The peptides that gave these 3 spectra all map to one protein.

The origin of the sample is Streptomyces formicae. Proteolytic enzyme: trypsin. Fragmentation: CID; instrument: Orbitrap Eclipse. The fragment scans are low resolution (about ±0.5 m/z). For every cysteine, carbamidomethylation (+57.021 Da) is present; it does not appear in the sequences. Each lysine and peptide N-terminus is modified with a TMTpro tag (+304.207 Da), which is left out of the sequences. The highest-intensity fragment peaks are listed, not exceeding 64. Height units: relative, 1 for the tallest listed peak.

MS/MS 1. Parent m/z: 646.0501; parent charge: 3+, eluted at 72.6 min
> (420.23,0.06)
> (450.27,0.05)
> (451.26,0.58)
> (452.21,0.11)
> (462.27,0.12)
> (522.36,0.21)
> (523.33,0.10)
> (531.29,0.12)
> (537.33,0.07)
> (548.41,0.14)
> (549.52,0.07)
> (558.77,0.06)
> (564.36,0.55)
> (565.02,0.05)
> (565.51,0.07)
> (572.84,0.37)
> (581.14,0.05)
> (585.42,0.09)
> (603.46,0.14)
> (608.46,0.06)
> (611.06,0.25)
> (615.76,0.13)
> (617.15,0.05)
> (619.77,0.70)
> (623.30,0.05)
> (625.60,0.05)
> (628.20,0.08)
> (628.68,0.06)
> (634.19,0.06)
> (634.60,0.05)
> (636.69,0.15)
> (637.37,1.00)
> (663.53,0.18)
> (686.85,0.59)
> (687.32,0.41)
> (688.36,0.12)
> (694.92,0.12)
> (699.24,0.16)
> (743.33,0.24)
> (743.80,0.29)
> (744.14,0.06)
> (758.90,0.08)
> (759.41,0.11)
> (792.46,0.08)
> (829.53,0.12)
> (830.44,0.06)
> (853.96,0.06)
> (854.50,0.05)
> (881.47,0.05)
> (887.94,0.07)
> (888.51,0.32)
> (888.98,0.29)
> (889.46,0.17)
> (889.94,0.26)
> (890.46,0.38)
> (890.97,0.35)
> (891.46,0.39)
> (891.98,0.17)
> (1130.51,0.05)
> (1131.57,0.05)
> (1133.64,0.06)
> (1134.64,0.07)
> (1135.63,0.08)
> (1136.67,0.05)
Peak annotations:
- b9^2+, 637.37
- b10^2+, 686.85
- y1, 451.26
- y2, 564.36
- b8^2+, 572.84
- b11^2+, 743.80
- y3, 663.53
- a2, 548.41
- y1 isotope, 452.21
- y4, 792.46
- y11^2+, 758.90
- b7^2+, 537.33
- b1, 420.23
Interpretation: DREAPSLAEVLK [99%]

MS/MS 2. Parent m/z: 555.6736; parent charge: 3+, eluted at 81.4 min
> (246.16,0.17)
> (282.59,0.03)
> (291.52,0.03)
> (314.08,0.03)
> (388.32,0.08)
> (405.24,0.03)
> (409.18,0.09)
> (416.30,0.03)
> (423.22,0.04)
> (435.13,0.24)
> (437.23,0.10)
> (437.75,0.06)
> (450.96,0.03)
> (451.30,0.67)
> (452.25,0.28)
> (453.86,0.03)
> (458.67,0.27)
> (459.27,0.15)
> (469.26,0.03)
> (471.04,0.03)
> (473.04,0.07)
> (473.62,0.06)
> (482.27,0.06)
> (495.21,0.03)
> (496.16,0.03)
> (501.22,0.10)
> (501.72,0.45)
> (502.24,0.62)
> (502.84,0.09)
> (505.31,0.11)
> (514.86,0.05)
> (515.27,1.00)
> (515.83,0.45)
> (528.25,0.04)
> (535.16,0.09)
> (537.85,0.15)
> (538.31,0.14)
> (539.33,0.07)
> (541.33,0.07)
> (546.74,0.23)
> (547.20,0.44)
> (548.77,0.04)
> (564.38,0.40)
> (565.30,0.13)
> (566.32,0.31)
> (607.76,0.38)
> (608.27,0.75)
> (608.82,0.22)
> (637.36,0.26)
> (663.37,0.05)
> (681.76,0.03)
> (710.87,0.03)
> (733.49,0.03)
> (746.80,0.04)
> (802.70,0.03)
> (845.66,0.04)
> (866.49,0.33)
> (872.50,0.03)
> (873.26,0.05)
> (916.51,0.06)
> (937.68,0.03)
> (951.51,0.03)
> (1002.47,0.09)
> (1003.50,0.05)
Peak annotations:
- b9^2+, 608.27
- y1, 451.30
- b7^2+, 502.24
- y2, 564.38
- y1 isotope, 452.25
- y2 isotope, 565.30
- b2, 505.31
- b6^2+, 437.23
- b7, 1002.47
- y3, 663.37
- b7 isotope, 1003.50
Interpretation: EAPSLAEVLK [98%]

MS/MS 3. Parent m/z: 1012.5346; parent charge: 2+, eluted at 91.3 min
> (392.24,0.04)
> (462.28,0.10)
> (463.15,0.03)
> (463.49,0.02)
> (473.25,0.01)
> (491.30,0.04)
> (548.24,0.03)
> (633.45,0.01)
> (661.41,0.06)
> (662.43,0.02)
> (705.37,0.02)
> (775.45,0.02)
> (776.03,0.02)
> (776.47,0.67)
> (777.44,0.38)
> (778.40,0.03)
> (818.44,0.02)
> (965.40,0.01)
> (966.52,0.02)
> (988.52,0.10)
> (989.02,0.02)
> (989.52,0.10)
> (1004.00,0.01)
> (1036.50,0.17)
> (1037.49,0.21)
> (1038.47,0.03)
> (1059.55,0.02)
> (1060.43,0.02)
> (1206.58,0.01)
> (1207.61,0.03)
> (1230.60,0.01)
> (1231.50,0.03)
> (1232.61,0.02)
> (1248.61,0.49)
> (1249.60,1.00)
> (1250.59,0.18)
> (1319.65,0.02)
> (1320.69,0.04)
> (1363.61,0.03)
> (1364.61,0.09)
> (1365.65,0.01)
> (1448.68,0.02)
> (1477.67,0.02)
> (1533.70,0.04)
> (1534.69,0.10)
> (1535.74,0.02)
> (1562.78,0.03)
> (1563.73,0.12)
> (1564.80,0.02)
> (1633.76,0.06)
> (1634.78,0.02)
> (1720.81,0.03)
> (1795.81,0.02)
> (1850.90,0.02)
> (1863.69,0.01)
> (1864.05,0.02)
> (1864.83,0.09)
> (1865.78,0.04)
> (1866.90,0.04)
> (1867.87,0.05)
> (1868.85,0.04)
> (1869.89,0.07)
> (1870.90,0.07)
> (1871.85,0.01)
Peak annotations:
- b5, 776.47
- y11, 1248.61
- b5 isotope, 777.44
- y9, 1036.50
- b7, 988.52
- y4, 462.28
- b4, 661.41
- b1, 392.24
- b2, 491.30
- y14, 1533.70
- y12, 1363.61
- b12, 1562.78
- b3, 548.24
- y4 isotope, 463.15
- y11-NH3, 1231.50
- b4 isotope, 662.43
- b10, 1319.65
- y11-NH3 isotope, 1232.61
- y6, 705.37
- b8, 1059.55
- y7, 818.44
- b9, 1206.58
- b2-H2O, 473.25
- y11-H2O, 1230.60
Interpretation: SVGLDPDAFIQDSLSR [99%]

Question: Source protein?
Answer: dTDP-4-dehydrorhamnose 3,5-epimerase (KY5_0148c, A0A291Q0Z2).

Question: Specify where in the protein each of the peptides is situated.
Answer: SVGLDPDAFIQDSLSR (38-53), DREAPSLAEVLK (168-179), EAPSLAEVLK (170-179).

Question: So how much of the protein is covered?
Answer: Of 183 residues, they cover 28 (15%).